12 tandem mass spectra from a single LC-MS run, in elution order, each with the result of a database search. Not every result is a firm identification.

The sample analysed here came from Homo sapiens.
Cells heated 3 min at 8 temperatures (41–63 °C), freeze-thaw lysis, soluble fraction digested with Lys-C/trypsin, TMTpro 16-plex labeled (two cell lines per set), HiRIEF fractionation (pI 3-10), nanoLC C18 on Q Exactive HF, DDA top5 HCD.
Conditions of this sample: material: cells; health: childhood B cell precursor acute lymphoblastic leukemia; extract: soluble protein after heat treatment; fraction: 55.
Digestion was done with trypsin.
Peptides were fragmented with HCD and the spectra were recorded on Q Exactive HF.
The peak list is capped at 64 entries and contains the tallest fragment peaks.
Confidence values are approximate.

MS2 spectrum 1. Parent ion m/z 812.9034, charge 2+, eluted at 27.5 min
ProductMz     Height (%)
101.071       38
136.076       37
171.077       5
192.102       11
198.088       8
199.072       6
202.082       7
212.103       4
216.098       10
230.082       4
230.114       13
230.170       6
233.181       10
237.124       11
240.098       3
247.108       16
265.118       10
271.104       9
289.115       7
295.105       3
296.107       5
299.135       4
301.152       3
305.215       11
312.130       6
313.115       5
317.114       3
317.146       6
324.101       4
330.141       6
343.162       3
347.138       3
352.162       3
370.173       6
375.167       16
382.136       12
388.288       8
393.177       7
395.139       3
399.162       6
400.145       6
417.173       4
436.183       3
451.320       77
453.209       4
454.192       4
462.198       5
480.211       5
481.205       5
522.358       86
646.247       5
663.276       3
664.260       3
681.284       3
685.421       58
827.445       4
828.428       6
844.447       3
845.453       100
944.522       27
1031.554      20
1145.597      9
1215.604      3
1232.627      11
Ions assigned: 451.320 y1, 522.358 y2, 685.421 y3, 845.453 y4, 944.522 y5, 1031.554 y6, 1145.597 y7, 1232.627 y8, 265.118 b2, 393.177 b3, 480.211 b4, 681.284 b6, 827.445 y4-18, 828.428 y4-17, 1215.604 y8-17, 247.108 b2-18, 375.167 b3-18, 462.198 b4-18, 663.276 b6-18, 664.260 b6-17, 237.124 a2, 198.088 int. QS-18, 202.082 int. SN, 212.103 int. TQ-18, 216.098 int. QS, 230.114 int. TQ, 271.104 int. SNS-18, 289.115 int. SNS, 296.107 int. C(+57.02)Y-28, 299.135 int. TQS-18, 301.152 int. NSV, 312.130 int. QSN-18, 317.146 int. TQS, 324.101 int. C(+57.02)Y, 330.141 int. QSN, 347.138 int. SVC(+57.02), 395.139 int. C(+57.02)YA, 417.173 int. QSNS, 101.071 imm(Q), 136.076 imm(Y), 305.215 whole tag
Possible identities:
- YTQSNSVC(+57.02)YAK(+304.21) (confidence 99%)

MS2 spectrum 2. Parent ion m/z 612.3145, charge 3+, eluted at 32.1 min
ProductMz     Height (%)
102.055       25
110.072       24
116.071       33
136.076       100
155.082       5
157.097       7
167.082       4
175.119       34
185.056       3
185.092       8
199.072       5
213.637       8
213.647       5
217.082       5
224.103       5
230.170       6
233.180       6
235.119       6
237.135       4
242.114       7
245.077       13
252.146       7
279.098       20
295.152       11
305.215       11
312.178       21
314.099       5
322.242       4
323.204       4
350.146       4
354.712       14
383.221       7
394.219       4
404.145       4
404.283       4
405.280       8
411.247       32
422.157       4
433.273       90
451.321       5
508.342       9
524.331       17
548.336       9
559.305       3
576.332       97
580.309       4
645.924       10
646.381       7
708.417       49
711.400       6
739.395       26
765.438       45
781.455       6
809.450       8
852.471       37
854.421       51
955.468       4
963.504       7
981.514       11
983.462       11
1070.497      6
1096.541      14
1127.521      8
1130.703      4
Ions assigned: 175.119 y1, 312.178 y2, 411.247 y3, 524.331 y4, 708.417 y6, 354.712 y6^2, 765.438 y7, 383.221 y7^2, 852.471 y8, 981.514 y9, 1096.541 y10, 433.273 b1, 576.332 b2, 739.395 b3, 854.421 b4, 983.462 b5, 1070.497 b6, 1127.521 b7, 295.152 y2-17, 394.219 y3-17, 963.504 y9-18, 559.305 b2-17, 405.280 a1, 548.336 a2, 711.400 a3, 955.468 a5, 155.082 int. GP, 157.097 int. PS-28, 167.082 int. PS-18, 185.092 int. PS, 199.072 int. ES-18, 217.082 int. ES, 224.103 int. SGP-18, 237.135 int. VH, 242.114 int. SGP, 245.077 int. DE, 279.098 int. YD, 404.145 int. E(+14.02)YD-18, 422.157 int. E(+14.02)YD, 102.055 imm(E), 110.072 imm(H), 136.076 imm(Y), 305.215 whole tag
Possible identities:
- (+304.21)-QE(+14.02)YDESGPSIVHR (confidence 90%)

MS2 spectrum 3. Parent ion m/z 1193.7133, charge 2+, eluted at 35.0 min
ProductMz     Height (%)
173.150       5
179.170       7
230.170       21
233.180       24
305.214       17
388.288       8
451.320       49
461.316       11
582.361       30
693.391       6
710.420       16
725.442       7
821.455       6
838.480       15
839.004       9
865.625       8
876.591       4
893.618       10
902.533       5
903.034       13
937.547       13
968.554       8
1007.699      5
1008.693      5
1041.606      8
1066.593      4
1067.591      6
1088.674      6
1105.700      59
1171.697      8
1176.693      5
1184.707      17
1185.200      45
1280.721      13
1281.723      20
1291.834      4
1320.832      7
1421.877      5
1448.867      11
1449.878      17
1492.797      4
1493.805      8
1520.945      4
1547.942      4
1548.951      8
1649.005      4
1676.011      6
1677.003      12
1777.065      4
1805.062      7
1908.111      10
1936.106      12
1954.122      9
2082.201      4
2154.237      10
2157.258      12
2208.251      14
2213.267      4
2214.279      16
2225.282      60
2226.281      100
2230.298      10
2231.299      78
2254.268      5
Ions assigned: 451.320 y1, 582.361 y2, 710.420 y3, 838.480 y4, 937.547 y5, 1066.593 y6, 1280.721 y8, 1492.797 y10, 461.316 b1, 893.618 b2, 1105.700 b4, 1448.867 b7, 1547.942 b8, 1676.011 b9, 902.533 b10^2, 693.391 y3-17, 821.455 y4-17, 876.591 b2-17, 1088.674 b4-17, 865.625 a2, 1184.707 parent-17^2, 305.214 whole tag, 903.034 b10^2 isotope, 1067.591 y6 isotope, 1185.200 parent-17^2 isotope, 1281.723 y8 isotope, 1449.878 b7 isotope, 1493.805 y10 isotope, 1548.951 b8 isotope, 1677.003 b9 isotope
Possible identities:
- (+304.21)-RK(+304.21)PDTIEVQQMK(+304.21) as its M+1 isotope (confidence 99%)

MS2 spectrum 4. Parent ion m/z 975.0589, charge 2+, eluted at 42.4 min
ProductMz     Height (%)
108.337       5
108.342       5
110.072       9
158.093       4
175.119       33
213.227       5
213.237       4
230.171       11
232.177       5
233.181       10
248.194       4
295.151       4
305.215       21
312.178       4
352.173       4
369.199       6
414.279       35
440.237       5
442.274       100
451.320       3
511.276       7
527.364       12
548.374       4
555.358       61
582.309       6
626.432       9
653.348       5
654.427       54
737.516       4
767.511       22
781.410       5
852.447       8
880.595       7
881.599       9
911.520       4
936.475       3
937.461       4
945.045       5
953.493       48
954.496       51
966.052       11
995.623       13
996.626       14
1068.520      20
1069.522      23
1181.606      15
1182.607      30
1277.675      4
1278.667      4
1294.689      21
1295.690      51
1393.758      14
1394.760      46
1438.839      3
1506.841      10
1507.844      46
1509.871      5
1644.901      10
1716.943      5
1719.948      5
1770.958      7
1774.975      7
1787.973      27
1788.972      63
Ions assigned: 175.119 y1, 312.178 y2, 369.199 y3, 440.237 y4, 511.276 y5, 582.309 y6, 653.348 y7, 781.410 y8, 852.447 y9, 953.493 y10, 1068.520 y11, 1181.606 y12, 1294.689 y13, 1393.758 y14, 1506.841 y15, 442.274 b1, 555.358 b2, 654.427 b3, 767.511 b4, 880.595 b5, 995.623 b6, 158.093 y1-17, 295.151 y2-17, 352.173 y3-17, 414.279 a1, 527.364 a2, 626.432 a3, 966.052 parent-17^2, 110.072 imm(H), 305.215 whole tag, 881.599 b5 isotope, 954.496 y10 isotope, 996.626 b6 isotope, 1069.522 y11 isotope, 1182.607 y12 isotope, 1295.690 y13 isotope, 1394.760 y14 isotope, 1507.844 y15 isotope
Possible identities:
- (+304.21)-HLVLLDTAQAAAAGHR as its M+1 isotope (confidence 99%)

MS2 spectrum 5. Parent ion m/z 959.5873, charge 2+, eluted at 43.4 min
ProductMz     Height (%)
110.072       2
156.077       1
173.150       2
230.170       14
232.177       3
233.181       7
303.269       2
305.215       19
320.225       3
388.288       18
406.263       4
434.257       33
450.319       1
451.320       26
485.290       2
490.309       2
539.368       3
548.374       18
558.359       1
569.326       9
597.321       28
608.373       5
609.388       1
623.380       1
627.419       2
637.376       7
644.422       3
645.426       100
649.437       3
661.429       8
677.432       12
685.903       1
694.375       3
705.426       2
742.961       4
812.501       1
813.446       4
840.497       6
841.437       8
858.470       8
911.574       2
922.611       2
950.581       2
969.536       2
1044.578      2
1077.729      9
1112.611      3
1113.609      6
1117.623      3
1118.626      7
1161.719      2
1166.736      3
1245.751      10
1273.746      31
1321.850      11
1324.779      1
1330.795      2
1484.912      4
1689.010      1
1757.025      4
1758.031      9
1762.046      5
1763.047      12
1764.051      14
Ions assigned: 451.320 y1, 548.374 y2, 645.426 y3, 1077.729 y4, 539.368 y4^2, 1321.850 y6, 661.429 y6^2, 1484.912 y7, 742.961 y7^2, 434.257 b1, 597.321 b2, 694.375 b3, 841.437 b4, 1273.746 b5, 637.376 b5^2, 685.903 b6^2, 627.419 y3-18, 406.263 a1, 569.326 a2, 813.446 a4, 1245.751 a5, 950.581 parent-18^2, 677.432 int. PFK(+304.21), 840.497 int. YPFK(+304.21), 305.215 whole tag
Possible identities:
- (+304.21)-EYPFK(+304.21)PPK(+304.21) (confidence 99%)

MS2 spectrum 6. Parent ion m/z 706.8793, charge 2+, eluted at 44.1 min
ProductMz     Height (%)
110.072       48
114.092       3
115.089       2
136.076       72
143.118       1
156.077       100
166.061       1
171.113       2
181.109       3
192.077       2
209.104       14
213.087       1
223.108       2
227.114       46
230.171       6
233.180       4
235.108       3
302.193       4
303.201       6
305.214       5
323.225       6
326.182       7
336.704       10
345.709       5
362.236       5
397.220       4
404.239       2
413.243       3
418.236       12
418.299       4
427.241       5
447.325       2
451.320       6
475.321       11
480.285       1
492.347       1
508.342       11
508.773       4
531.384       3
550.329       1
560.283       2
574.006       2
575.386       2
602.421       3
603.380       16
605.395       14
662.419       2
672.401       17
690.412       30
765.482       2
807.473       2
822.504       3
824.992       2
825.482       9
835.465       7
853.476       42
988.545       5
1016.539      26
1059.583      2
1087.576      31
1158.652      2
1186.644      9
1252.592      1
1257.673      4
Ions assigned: 156.077 y1, 227.114 y2, 326.182 y3, 397.220 y4, 560.283 y5, 362.236 b1, 475.321 b2, 603.380 b3, 690.412 b4, 853.476 b5, 1016.539 b6, 1087.576 b7, 1186.644 b8, 1257.673 b9, 209.104 y2-18, 672.401 b4-18, 835.465 b5-18, 447.325 a2, 575.386 a3, 662.419 a4, 825.482 a5, 988.545 a6, 1059.583 a7, 1158.652 a8, 143.118 int. AV-28, 171.113 int. AV, 235.108 int. YA, 110.072 imm(H), 136.076 imm(Y), 305.214 whole tag
Possible identities:
- (+304.21)-GLQSYYAVAH (confidence 99%)

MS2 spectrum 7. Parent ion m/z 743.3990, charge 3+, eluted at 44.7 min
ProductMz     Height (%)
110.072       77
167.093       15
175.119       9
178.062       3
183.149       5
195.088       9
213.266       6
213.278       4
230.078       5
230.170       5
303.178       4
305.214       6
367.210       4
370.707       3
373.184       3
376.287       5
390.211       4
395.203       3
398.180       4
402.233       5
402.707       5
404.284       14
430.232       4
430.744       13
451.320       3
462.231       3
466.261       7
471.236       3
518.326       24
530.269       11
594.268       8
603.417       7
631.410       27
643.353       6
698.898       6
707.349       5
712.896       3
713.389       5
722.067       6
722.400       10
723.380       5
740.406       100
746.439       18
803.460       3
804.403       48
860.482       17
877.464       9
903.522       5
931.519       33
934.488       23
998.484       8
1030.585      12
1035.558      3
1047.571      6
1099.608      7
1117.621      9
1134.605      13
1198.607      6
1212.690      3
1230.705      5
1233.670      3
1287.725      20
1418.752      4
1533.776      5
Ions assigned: 175.119 y1, 303.178 y3, 390.211 y4, 594.268 y6, 707.349 y7, 804.403 y8, 402.707 y8^2, 471.236 y9^2, 998.484 y10, 1198.607 y12, 404.284 b1, 518.326 b2, 631.410 b3, 746.439 b4, 803.460 b5, 860.482 b6, 931.519 b7, 1030.585 b8, 1117.621 b9, 1230.705 b10, 1287.725 b11, 712.896 b12^2, 373.184 y4-17, 530.269 y6-64, 643.353 y7-64, 740.406 y8-64, 370.707 y8-64^2, 877.464 y9-64, 462.231 y9-18^2, 934.488 y10-64, 1047.571 y11-64, 1134.605 y12-64, 1233.670 y13-64, 1418.752 y16-64, 1533.776 y17-64, 1099.608 b9-18, 1212.690 b10-18, 376.287 a1, 603.417 a3, 903.522 a7, 722.067 parent-64^3, 167.093 int. GH-28, 195.088 int. GH, 230.078 int. N(+0.98)GG, 395.203 int. SLGH, 110.072 imm(H), 305.214 whole tag, 722.400 parent-64^3 isotope
Possible identities:
- (+304.21)-VNIN(+0.98)GGAVSLGHPIGM(+15.99)SGAR (confidence 99%)

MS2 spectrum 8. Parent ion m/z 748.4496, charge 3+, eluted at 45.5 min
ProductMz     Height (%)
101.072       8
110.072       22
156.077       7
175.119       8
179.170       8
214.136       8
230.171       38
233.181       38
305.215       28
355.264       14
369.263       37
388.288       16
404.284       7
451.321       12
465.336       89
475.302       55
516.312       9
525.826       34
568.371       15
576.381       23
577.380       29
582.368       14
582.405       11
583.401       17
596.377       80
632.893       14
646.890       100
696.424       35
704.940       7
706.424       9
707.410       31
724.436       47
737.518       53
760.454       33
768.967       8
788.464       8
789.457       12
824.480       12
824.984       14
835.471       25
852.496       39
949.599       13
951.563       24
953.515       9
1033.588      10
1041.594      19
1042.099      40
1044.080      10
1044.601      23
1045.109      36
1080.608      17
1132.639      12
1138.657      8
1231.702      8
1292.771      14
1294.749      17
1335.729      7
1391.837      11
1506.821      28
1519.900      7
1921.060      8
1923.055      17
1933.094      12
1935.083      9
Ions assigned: no ion series assigned
Possible identities: unassigned

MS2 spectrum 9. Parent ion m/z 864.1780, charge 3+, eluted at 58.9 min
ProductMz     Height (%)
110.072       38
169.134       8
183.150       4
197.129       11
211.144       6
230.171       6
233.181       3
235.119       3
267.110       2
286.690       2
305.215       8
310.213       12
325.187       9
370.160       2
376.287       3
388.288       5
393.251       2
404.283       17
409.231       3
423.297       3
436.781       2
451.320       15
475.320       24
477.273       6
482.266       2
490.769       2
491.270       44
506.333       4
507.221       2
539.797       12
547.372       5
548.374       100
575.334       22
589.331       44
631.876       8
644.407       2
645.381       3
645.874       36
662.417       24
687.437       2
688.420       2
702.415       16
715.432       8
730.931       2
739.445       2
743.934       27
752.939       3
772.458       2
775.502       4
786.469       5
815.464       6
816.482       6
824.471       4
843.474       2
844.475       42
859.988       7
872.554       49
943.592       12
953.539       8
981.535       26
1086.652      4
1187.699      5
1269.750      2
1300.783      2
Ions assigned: 451.320 y1, 548.374 y2, 662.417 y3, 775.502 y4, 872.554 y5, 436.781 y5^2, 943.592 y6, 1086.652 y7, 1187.699 y8, 1300.783 y9, 404.283 b1, 475.320 b2, 715.432 b4, 844.475 b5, 981.535 b6, 491.270 b6^2, 539.797 b7^2, 589.331 b8^2, 645.874 b9^2, 702.415 b10^2, 752.939 b11^2, 824.471 b12^2, 859.988 b13^2, 644.407 y3-18, 482.266 b6-18^2, 743.934 b11-18^2, 815.464 b12-18^2, 376.287 a1, 687.437 a4, 816.482 a5, 953.539 a6, 169.134 int. PV-28, 183.150 int. PL-28, 197.129 int. PV, 211.144 int. PL, 235.119 int. HP, 267.110 int. EH, 310.213 int. PVL, 325.187 int. PLN, 370.160 int. PE(+14.02)E, 423.297 int. PVLL, 507.221 int. PE(+14.02)EH, 110.072 imm(H), 305.215 whole tag
Possible identities:
- (+304.21)-VAPE(+14.02)EHPVLLTE(+14.02)APLNPK(+304.21) (confidence 85%)

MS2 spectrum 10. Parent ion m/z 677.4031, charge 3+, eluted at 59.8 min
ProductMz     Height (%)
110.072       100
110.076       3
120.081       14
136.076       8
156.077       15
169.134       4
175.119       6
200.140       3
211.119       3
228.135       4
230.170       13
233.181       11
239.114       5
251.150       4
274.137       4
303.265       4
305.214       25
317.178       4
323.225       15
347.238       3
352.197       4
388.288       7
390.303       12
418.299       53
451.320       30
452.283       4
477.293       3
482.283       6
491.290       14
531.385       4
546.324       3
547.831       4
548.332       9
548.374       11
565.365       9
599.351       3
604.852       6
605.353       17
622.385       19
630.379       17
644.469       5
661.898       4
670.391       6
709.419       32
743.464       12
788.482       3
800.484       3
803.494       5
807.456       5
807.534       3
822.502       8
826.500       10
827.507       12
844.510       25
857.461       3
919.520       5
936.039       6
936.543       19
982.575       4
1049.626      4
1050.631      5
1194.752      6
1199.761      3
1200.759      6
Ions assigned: 451.320 y1, 565.365 y2, 622.385 y3, 709.419 y4, 822.502 y5, 936.543 y6, 1049.626 y7, 418.299 b1, 630.379 b3, 743.464 b4, 844.510 b5, 491.290 b6^2, 547.831 b7^2, 604.852 b8^2, 548.332 y2-17, 605.353 y3-17, 919.520 y6-17, 826.500 b5-18, 482.283 b6-18^2, 390.303 a1, 200.140 int. LN-28, 211.119 int. TH-28, 228.135 int. LN, 239.114 int. TH, 251.150 int. HL, 352.197 int. LTH, 110.072 imm(H), 305.214 whole tag, 1050.631 y7 isotope
Possible identities:
- (+304.21)-LPN(+0.98)LTHLNLSGNK(+304.21) (confidence 95%)

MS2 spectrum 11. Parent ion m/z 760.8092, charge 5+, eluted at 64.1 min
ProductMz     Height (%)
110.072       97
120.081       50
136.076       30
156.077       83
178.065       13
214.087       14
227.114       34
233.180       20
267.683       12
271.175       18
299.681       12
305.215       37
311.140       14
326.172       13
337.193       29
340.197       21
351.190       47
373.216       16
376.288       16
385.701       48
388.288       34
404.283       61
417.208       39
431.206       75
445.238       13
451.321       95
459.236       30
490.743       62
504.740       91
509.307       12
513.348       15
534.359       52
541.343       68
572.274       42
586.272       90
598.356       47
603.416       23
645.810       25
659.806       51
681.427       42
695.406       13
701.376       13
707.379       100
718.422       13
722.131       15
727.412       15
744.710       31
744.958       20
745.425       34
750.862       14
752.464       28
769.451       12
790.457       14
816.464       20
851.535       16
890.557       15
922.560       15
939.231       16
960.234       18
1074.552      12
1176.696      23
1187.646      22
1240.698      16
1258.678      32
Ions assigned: 451.321 y1, 598.356 y2, 299.681 y2^2, 745.425 y3, 373.216 y3^2, 816.464 y4, 1240.698 y8, 404.283 b1, 541.343 b2, 271.175 b2^2, 701.376 b3, 351.190 b3^2, 431.206 b4^2, 504.740 b5^2, 586.272 b6^2, 659.806 b7^2, 534.359 y2-64, 267.683 y2-64^2, 681.427 y3-64, 727.412 y3-18, 752.464 y4-64, 851.535 y5-64, 1176.696 y8-64, 750.862 b9-18^2, 376.288 a1, 513.348 a2, 311.140 int. FY, 326.172 int. PLD, 603.416 int. GLK(+304.21), 110.072 imm(H), 120.081 imm(F), 136.076 imm(Y), 305.215 whole tag
Possible identities:
- (+304.21)-VHC(+57.02)C(+57.02)FYFISPFGHGLK(+304.21)PLDVAFM(+15.99)K(+304.21) as its M+1 isotope (confidence 99%)

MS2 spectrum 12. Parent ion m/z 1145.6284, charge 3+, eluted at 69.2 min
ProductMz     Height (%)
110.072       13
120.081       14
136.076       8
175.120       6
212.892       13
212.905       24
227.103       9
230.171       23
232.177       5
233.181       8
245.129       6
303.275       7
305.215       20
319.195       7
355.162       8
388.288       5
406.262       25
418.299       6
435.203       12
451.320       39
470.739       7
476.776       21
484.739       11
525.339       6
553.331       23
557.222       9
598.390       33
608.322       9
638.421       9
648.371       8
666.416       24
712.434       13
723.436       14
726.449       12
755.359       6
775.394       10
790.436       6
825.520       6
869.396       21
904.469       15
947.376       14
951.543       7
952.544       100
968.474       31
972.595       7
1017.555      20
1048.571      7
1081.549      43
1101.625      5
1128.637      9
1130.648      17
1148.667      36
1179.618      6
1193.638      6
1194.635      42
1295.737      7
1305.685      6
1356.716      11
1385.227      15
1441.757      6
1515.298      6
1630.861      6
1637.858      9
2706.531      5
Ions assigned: 451.320 y1, 598.390 y2, 712.434 y3, 825.520 y4, 972.595 y5, 1128.637 y17^2, 1356.716 y22^2, 1385.227 y23^2, 1441.757 y24^2, 1515.298 y25^2, 406.262 b1, 553.331 b2, 666.416 b3, 723.436 b4, 1048.571 b8, 1179.618 b9, 1305.685 b22^2, 525.339 a2, 638.421 a3, 120.081 imm(F), 136.076 imm(Y), 305.215 whole tag
Possible identities:
- (+304.21)-TFIGPGGNMPGYLRPETAQ(+0.98)GIFLNFK(+304.21) (confidence 50%)
- (+304.21)-TFIGPGGNMPGYLRPETAQGIFLNFK(+304.21) as its M+1 isotope (confidence 25%)
The 1 Da shift has two readings: isotope or deamidation.